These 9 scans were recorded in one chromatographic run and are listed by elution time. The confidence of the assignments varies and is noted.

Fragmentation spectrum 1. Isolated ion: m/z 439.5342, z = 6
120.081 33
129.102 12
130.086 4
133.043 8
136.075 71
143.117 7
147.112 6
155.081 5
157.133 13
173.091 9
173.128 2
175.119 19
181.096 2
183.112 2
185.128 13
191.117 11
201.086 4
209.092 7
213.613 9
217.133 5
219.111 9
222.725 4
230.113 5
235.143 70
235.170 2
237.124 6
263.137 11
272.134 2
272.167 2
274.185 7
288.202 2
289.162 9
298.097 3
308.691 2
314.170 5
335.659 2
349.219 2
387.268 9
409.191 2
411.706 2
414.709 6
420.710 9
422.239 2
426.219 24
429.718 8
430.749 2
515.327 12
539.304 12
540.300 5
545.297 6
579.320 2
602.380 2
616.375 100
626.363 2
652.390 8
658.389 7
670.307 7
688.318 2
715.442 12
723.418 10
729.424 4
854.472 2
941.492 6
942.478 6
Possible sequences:
1. IAEPC(+57.02)SC(+57.02)VHC(+57.02)HTTHSMALIHNR at M+1 (prob. 90%)
Share of listed intensity explained: 21%
From protein: DNA replication licensing factor MCM4 (Mcm4, P49717)
Order not fixed by the main ion series: I1-A2, P4-H14
Peak annotations:
imm C(cam) 133.043
a2 157.133
y1 175.119
b2 185.128
y3²⁺ 213.613
y2-NH3 272.134
y2 289.162
b3 314.170
y3-NH3 409.191
y3 426.219
y4 539.304
y5 652.390
y6 723.418
y7 854.472
y8 941.492

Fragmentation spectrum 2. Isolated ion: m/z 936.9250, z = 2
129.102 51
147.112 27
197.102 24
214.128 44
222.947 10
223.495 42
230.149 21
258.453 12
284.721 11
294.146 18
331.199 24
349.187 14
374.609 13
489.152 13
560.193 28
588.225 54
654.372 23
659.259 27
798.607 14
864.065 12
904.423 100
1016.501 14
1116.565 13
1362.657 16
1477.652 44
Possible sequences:
1. GRPMVISSGMQSMDTM(+15.99)K at M+1 (prob. 90%)
Share of listed intensity explained: 55%
From protein: N-acetylneuraminate-9-phosphate synthase (Nans, Q99J77)
Order not fixed by the main ion series: G1-R2, P3-I6, S7-M10, Q11-D14
Peak annotations:
y1-H2O 129.102
y1 147.112
b2-NH3 197.102
b2 214.128
y2-CH4SO 230.149
y2 294.146
b6 654.372
parent-CH4SO²⁺ 904.423
b10 1016.501
b14 1477.652

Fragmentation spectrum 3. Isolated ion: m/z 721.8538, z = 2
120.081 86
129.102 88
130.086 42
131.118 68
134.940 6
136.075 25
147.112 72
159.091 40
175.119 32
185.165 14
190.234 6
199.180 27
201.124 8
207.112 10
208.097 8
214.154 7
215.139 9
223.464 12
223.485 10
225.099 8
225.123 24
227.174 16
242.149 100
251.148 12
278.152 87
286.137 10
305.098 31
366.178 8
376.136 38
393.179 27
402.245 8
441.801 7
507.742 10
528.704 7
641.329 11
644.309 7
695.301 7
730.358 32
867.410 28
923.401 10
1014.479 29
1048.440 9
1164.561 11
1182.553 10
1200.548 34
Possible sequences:
1. LQWFHSHLDMK at M+1 (prob. 99%)
Share of listed intensity explained: 66%
From protein: Translation machinery-associated protein 16 (Tma16, Q9CR02)
Order not fixed by the main ion series: L1-Q2, S6-L8
Peak annotations:
imm F 120.081
y1-H2O 129.102
y1-NH3 130.086
y1 147.112
imm W 159.091
a2 214.154
int. HS 225.099
b2-NH3 225.123
b2 242.149
int. HL 251.148
y2 278.152
int. HLD 366.178
y3 393.179
y8²⁺ 507.742
y6 730.358
y7 867.410
y8 1014.479
b9 1164.561
y9-H2O 1182.553
y9 1200.548

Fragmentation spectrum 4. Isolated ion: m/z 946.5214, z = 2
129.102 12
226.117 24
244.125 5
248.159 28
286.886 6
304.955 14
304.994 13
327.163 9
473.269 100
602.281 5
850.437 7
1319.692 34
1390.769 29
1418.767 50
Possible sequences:
1. AAARPNPTAILNEVPQTK at M+1 (prob. 60%)
Peak annotations:
y1-H2O 129.102
int. PQ 226.117
y2 248.159
int. PQT 327.163
y4 473.269
b13 1319.692
a14 1390.769
b14 1418.767

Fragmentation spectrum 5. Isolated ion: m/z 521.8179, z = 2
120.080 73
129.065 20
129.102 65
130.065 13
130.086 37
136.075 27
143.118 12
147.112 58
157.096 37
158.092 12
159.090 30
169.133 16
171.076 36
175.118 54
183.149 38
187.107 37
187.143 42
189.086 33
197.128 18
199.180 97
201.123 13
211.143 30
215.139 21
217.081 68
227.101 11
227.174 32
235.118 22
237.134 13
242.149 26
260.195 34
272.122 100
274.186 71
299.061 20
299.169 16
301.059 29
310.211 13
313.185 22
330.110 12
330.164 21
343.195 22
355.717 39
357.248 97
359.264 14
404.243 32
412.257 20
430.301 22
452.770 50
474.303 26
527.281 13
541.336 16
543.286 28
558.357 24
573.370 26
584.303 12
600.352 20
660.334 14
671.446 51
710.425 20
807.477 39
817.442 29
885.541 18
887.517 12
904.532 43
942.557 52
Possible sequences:
1. VGDVLQAVLK at M+1 (prob. 99%)
Share of listed intensity explained: 28%
From protein: A kinase anchor protein 11 (Akap11, E9Q777)
Order not fixed by the main ion series: none
Peak annotations:
a2 129.102
y1-NH3 130.086
y1 147.112
b2 157.096
y2 260.195
b3 272.122
int. QAV 299.169
int. LQA 313.185
y3 359.264
int. VLQA 412.257
y4 430.301
y5-NH3 541.336
y5 558.357
y6 671.446
y8 885.541
y9 942.557

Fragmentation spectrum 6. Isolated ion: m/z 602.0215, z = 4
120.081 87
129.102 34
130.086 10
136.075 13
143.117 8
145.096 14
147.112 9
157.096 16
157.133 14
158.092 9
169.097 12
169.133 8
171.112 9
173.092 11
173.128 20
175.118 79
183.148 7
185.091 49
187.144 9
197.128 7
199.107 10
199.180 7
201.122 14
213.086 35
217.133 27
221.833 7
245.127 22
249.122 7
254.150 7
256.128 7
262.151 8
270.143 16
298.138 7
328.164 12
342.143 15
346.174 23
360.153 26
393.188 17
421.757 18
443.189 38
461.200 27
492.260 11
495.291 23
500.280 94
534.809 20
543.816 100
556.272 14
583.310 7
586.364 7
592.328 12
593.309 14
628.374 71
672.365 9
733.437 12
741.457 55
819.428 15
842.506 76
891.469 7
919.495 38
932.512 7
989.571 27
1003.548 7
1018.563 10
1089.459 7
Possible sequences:
1. TATVGGAMMGSTHIYDMSTVMSR at M+1 (prob. 90%)
Share of listed intensity explained: 15%
From protein: Splicing factor 3B subunit 2 (Sf3b2, Q3UJB0)
Order not fixed by the main ion series: T1-A2, T3-I14, Y15-S18
Peak annotations:
imm Y 136.075
a2 145.096
y1-NH3 158.092
b2 173.092
y1 175.118
y2-NH3 245.127
b3-H2O 256.128
y2 262.151
y3 393.188
y4 492.260
y5 593.309
y9 1089.459

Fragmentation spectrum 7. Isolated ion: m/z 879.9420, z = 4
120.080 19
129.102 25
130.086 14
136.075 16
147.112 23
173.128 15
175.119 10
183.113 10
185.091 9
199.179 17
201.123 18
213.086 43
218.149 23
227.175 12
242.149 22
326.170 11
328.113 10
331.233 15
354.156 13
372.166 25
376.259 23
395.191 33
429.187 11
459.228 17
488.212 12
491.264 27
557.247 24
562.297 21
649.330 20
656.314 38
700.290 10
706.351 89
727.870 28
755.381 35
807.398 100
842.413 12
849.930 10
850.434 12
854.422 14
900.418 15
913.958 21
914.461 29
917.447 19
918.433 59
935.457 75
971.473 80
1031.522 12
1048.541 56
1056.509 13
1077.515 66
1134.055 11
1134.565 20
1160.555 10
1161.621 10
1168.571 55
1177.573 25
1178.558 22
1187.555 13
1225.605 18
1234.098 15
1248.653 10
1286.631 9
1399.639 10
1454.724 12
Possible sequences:
1. FSHGQVVSVDELRPFQDPDLSLLQTGSAC(+57.02)LAK at M+2 (prob. 99%)
Share of listed intensity explained: 86%
From protein: Zinc finger CCCH-type with G patch domain-containing protein (Zgpat, Q8VDM1)
Order not fixed by the main ion series: F1-H3, V9-D10, E11-R13, P14-F15, P18-D19
Peak annotations:
imm F 120.080
y1-H2O 129.102
y1-NH3 130.086
y1 147.112
int. DP-CO 185.091
int. LL-CO 199.179
y2-NH3 201.123
int. DP 213.086
y2 218.149
int. LL 227.175
int. LQ 242.149
int. PDL 326.170
int. DPD 328.113
y3 331.233
b3-H2O 354.156
b3 372.166
b4 429.187
y9-H2O²⁺ 459.228
int. PFQD 488.212
y4 491.264
b5 557.247
y5 562.297
y6 649.330
b6 656.314
int. PFQDPD 700.290
y7 706.351
b13²⁺ 727.870
b7 755.381
y8 807.398
b8 842.413
b15²⁺ 849.930
b15²⁺ 13C 850.434
b16²⁺ 913.958
b16²⁺ 13C 914.461
y9-H2O 917.447
y9-NH3 918.433
y9 935.457
b17²⁺ 971.473
y10-NH3 1031.522
y10 1048.541
b10 1056.509
b19²⁺ 1077.515
b20²⁺ 1134.055
b20²⁺ 13C 1134.565
y11 1161.621
b21-H2O²⁺ 1168.571
b21²⁺ 1177.573
b22-NH3²⁺ 1225.605
y12 1248.653
b13 1454.724

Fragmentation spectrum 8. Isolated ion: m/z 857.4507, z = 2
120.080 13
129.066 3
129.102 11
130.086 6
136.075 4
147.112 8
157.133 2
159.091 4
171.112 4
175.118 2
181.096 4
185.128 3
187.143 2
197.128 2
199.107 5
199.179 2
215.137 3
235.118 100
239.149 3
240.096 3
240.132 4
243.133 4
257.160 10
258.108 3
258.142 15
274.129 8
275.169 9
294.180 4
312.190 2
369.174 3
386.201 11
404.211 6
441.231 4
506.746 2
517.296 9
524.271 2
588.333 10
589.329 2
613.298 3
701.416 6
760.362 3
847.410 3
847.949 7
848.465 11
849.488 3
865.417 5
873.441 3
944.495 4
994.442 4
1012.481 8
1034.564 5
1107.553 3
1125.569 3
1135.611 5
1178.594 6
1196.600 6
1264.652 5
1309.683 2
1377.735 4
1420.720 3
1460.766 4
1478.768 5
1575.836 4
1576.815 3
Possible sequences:
1. HPTLETWFLALEQK at M+1 (prob. 99%)
Share of listed intensity explained: 82%
From protein: Nucleolar pre-ribosomal-associated protein 1 (Urb1, Q571H0)
Order not fixed by the main ion series: none
Peak annotations:
imm F 120.080
y1-H2O 129.102
y1-NH3 130.086
y1 147.112
int. LA-CO 157.133
imm W 159.091
int. PT-CO 171.112
int. PT-H2O 181.096
int. LA 185.128
int. TL-CO 187.143
int. TL-H2O 197.128
int. PT 199.107
int. TL 215.137
b2 235.118
int. EQ-H2O 240.096
int. LE 243.133
y2-H2O 257.160
int. EQ 258.108
y2-NH3 258.142
y2 275.169
int. PTL-H2O 294.180
int. PTL 312.190
y3-H2O 386.201
y3 404.211
int. PTLE 441.231
b8²⁺ 506.746
y4 517.296
y5 588.333
y6 701.416
b7-H2O 847.410
parent-H2O²⁺ 847.949
b7 865.417
b8 1012.481
y8 1034.564
b9-H2O 1107.553
b9 1125.569
y9 1135.611
b10-H2O 1178.594
b10 1196.600
y10 1264.652
b11 1309.683
y11 1377.735
b12-H2O 1420.720
y12-H2O 1460.766
y13 1575.836

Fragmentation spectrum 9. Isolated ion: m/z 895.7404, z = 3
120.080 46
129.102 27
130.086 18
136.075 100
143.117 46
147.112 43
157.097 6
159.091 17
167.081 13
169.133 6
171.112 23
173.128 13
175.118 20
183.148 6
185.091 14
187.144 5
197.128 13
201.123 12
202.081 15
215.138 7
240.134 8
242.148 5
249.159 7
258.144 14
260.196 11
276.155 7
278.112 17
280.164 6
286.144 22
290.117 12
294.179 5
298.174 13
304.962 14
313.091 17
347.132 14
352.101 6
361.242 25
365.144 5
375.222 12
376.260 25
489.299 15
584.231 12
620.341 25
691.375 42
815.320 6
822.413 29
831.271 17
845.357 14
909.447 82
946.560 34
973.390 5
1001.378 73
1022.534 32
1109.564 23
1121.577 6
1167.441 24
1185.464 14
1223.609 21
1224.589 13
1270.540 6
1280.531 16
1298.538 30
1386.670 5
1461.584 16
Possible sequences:
1. AVDMTC(+57.02)HGEPSLYNSLSMAMQTLK at M+1 (prob. 99%)
Share of listed intensity explained: 74%
From protein: General transcription factor IIH subunit 2 (Gtf2h2, Q9JIB4)
Order not fixed by the main ion series: A1-V2, D3-H7, G8-E9, P10-S11
Peak annotations:
y1-H2O 129.102
y1-NH3 130.086
imm Y 136.075
a2 143.117
y1 147.112
int. PS-CO 157.097
int. PS-H2O 167.081
b2 171.112
int. SL-CO 173.128
int. PS 185.091
int. TL-CO 187.144
int. TL-H2O 197.128
int. SL 201.123
int. NS 202.081
int. TL 215.138
a3 258.144
y2 260.196
int. YN 278.112
int. PSL-H2O 280.164
int. SMA 290.117
int. PSL 298.174
int. YNS-H2O 347.132
y3 361.242
int. YNS 365.144
y4 489.299
b11-H2O²⁺ 584.231
y5 620.341
y6 691.375
b7 815.320
y7 822.413
y8 909.447
b9 1001.378
y9 1022.534
y10 1109.564
b11-H2O 1167.441
b11 1185.464
y11 1223.609
b12-H2O 1280.531
b12 1298.538
y12 1386.670

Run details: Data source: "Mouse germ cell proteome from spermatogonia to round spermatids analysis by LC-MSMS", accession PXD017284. Sample source (organism): Mus musculus. Sample conditions: material: male germ cells; fraction: fraction 4. Digestion protease: trypsin. Spectra were acquired by HCD fragmentation; the instrument was Q Exactive HF.